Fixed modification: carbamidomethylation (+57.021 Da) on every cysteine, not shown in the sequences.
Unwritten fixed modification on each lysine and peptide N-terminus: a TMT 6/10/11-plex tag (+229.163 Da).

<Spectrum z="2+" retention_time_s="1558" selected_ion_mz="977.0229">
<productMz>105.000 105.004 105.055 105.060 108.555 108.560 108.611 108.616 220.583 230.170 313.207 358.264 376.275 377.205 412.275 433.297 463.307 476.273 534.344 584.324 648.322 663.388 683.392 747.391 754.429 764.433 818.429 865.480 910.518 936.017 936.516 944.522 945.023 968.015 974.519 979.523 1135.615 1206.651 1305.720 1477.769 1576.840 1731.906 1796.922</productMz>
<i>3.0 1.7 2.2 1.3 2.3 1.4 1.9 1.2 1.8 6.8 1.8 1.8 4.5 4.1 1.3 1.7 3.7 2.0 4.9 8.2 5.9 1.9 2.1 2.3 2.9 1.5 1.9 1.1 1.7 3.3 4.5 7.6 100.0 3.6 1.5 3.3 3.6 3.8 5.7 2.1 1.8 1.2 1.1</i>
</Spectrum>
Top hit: M[Oxidation]VGDVAGVNTTEASK (confidence 99%)
Modified residues: oxidation on M1 | Elemental formula: C76[13C]8H143N19[15N]2O29S | Monoisotopic mass: 1952.0290 Da | Mass error: +1.1 ppm | Share of listed intensity explained: 83% | Observed mass: 1952.031 Da | Residues whose order the peaks leave open: G3-D4, G7-V8
Annotation: y1 376.28, y2 463.31, y3 534.34, y4 663.39, y5 764.43, y6 865.48, y7 979.52, y9 1135.62, y10 1206.65, y11 1305.72, y13 1477.77, y14 1576.84, b1 377.21, b2 476.27, b4 648.32, b5 747.39, b6 818.43, b8 974.52, y1-H2O 358.26, b2-CH4SO 412.28, b4-CH4SO 584.32, b5-CH4SO 683.39, b6-CH4SO 754.43, b8-CH4SO 910.52, prec-CH4SO^2+ 945.02, prec-H2O^2+ 968.02, intact tag 230.17

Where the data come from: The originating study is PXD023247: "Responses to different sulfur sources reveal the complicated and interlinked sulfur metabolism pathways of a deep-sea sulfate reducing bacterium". Taxonomy: Oceanidesulfovibrio marinus. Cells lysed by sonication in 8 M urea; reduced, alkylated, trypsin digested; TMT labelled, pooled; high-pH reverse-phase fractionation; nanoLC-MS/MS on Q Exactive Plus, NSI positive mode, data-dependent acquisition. Recorded for this sample: run type: fraction series; strain: CS1; material: cells. Digestion of the proteins employed trypsin. Data were collected with HCD fragmentation on Q Exactive Plus.